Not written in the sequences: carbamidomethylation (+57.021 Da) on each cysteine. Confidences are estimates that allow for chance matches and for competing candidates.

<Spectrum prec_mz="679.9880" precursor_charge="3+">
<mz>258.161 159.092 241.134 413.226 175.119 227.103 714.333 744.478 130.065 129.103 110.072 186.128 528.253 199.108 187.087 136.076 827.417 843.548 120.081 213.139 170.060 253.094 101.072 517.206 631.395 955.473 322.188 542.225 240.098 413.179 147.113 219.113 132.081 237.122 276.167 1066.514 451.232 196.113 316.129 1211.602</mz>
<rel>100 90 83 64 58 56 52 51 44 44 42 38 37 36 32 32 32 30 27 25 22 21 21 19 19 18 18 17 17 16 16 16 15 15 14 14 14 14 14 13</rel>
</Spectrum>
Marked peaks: 175.12 is y1, 276.17 is y2, 413.23 is y3, 528.25 is y4, 714.33 is y5, 827.42 is y6, 955.47 is y7, 1211.60 is y9, 1066.51 is y8-NH3, 258.16 is a2, 199.11 is internal PE-CO, 227.10 is internal PE, 253.09 is internal DH, 316.13 is internal EW, 413.18 is internal PEW, 542.23 is internal PEWE, 101.07 is Q immonium, 110.07 is H immonium, 159.09 is W immonium
Best match: WVPEWEQQQLWDHTR
Confidence: confident, 99%
Molecular formula: C94H128N26O26; Precursor error: -3.5 ppm; Share of listed intensity explained: 55%; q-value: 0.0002; From protein: Uncharacterized protein (NCU02972, Q1K949); Protein's organism: Neurospora crassa; Order taken from the database: W1-E6

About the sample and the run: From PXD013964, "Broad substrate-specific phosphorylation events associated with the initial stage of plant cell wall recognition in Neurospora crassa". The sample was taken from Neurospora crassa. Sample conditions: strain: FGSC 2489; genotype: wild type; medium: Vogel's salts, pre-grown on 2% sucrose; treatment: D-galacturonic acid + L-rhamnose; dose: 1 mM each; time: 2 minute. Proteolysis was carried out with trypsin. Tandem mass spectra were obtained on Q Exactive.